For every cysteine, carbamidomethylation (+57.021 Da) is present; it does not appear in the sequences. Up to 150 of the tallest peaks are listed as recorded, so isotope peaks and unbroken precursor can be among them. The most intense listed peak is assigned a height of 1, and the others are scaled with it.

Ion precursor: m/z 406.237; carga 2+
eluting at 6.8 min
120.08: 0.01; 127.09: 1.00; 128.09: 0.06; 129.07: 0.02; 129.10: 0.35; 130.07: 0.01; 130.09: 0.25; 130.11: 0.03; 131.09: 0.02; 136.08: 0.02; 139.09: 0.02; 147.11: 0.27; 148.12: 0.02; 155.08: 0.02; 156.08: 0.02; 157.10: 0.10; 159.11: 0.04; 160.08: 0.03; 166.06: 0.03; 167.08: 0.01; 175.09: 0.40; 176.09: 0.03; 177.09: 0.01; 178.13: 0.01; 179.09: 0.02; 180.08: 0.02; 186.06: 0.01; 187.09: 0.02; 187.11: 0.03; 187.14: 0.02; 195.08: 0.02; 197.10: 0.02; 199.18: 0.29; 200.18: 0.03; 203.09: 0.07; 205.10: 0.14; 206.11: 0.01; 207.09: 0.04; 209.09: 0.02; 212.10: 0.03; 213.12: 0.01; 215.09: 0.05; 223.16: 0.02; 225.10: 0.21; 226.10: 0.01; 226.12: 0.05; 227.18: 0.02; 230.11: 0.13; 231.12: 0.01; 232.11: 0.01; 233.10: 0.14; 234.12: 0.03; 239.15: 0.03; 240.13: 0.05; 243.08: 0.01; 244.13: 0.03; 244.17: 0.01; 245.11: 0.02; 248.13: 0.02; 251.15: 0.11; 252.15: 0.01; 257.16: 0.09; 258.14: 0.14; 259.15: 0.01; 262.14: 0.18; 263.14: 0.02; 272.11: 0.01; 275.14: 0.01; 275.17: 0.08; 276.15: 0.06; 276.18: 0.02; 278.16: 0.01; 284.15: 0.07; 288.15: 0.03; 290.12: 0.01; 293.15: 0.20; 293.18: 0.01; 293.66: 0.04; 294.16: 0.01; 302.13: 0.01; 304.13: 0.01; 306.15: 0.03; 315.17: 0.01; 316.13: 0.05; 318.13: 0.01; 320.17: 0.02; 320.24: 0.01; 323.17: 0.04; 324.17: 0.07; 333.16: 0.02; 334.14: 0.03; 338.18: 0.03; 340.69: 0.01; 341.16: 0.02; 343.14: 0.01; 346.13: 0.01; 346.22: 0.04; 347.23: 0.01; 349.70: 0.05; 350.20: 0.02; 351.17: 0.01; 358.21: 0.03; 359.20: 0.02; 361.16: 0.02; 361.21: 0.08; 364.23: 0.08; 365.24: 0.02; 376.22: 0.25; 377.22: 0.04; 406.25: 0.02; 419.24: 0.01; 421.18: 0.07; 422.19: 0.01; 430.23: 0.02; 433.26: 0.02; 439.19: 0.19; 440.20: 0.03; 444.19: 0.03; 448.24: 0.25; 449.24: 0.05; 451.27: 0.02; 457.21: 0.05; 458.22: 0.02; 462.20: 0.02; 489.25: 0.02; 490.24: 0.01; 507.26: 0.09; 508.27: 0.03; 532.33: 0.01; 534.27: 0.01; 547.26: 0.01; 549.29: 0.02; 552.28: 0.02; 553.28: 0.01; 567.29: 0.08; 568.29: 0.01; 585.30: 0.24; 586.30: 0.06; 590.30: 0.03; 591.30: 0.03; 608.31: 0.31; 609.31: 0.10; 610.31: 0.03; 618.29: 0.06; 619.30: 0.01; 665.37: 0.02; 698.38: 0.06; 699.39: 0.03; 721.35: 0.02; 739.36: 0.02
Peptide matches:
- LLHSVDK [very high, 99%]
Modifications: none | Matched intensity: 39% | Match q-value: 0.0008 | Observed mass: 810.459 Da | Residues the ladder does not order: none
Ion assignments:
y1-H2O 129.10
y1-NH3 130.09
y1-H2O iso1 130.11
y1-NH3 iso1 131.09
y1 147.11
y1 iso1 148.12
a2 199.18
a2 iso1 200.18
b2 227.18
y2-H2O 244.13
y2-NH3 245.11
y2 262.14
y2 iso1 263.14
y5-H2O^2+ 284.15
y5^2+ 293.15
y5^2+ iso1 293.66
y5^2+ iso2 294.16
int SVD 302.13
int HSV-H2O 306.15
int LHS-H2O 320.17
int HSV 324.17
int LHS 338.18
y6-H2O^2+ 340.69
b3-H2O 346.22
y6^2+ 349.70
y6^2+ iso1 350.20
y3 361.21
b3 364.23
b3 iso1 365.24
y4-H2O 430.23
b4-H2O 433.26
int HSVD 439.19
int HSVD iso1 440.20
y4 448.24
y4 iso1 449.24
b4 451.27
b5-H2O 532.33
y5-H2O 567.29
y5-H2O iso1 568.29
y5 585.30
y5 iso1 586.30
b6 665.37
y6 698.38
y6 iso1 699.39

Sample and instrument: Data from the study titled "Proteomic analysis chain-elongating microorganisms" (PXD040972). Sample details: organism: Clostridium kluyveri-dominated enrichment culture; material: cell pellet; medium: mineral medium. enzyme=trypsin. Instrument: Q Exactive; fragmentation: HCD.